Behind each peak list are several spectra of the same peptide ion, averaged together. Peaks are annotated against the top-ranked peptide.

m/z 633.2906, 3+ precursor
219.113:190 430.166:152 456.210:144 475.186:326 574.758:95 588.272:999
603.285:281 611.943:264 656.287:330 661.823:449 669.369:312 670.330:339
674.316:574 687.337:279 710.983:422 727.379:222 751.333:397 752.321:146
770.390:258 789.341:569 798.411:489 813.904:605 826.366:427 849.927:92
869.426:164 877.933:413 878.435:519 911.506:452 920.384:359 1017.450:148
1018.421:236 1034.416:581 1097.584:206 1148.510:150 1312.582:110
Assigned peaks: y4 = 456.21, y5 = 603.29, y6 = 674.32, y7 = 789.34, y8 = 920.38, y9 = 1034.42, y14^2 = 826.37, b4 = 475.19, b5 = 588.27, b6 = 751.33, b6-CH4SO = 687.34, a2 = 219.11, precursor-CH4SO^3 = 611.94
Best match: M(ox)VNNIYLNMDAFHGDK (0.99)
Modified residues: oxidation on M1; Molecular formula: C82H124N22O26S2; Calculated mass: 1896.8499 Da; Share of listed intensity explained: 46%; Backbone bonds with an ion: 10 of 15; Residues the ladder does not order: M1-V2, H13-K16

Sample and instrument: Organism of origin: Zea mays. Spectra were acquired by CID fragmentation.